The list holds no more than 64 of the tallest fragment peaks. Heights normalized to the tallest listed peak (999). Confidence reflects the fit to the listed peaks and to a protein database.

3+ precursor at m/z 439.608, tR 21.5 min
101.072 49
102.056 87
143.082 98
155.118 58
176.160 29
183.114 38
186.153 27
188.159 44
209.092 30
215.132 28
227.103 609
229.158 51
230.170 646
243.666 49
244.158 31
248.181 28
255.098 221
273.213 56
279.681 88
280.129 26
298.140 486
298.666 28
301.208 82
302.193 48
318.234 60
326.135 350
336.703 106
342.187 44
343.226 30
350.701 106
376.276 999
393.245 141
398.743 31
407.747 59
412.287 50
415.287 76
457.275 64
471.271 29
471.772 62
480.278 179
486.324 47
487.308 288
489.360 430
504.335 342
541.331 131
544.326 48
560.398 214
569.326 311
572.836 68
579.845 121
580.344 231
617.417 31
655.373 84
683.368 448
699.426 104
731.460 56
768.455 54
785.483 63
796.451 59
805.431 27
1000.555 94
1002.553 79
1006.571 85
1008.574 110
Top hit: (tmt)-ARENIQK(tmt), 0.99
PTMs: a TMT 6/10/11-plex tag on the N-terminus and a TMT 6/10/11-plex tag on K7; Calculated monoisotopic mass: 1315.7978 Da; Bonds covered: 6 of 6; From protein: Elongation factor 1-delta (Eef1d, P57776); Position in protein: 53-59; Precursor neutral mass: 1315.802 Da
Identified fragments: imm Q = 101.072, imm E = 102.056, b2²⁺ = 229.158, cleaved tag = 230.170, y2-NH3²⁺ = 244.158, a1 = 273.213, b1 = 301.208, b4-NH3²⁺ = 342.187, b4²⁺ = 350.701, y1 = 376.276, b6²⁺ = 471.271, y2-H2O = 486.324, y2-NH3 = 487.308, y2 = 504.335, b3-NH3 = 569.326, y3 = 617.417, b4-NH3 = 683.368, y4 = 731.460, b5-NH3 = 796.451

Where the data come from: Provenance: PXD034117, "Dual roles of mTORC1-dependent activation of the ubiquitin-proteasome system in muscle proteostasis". Source species: Mus musculus. Conditions of this sample: material: skeletal muscle. Digestion was done with trypsin. The mass spectrometer used for acquisition was Q Exactive HF.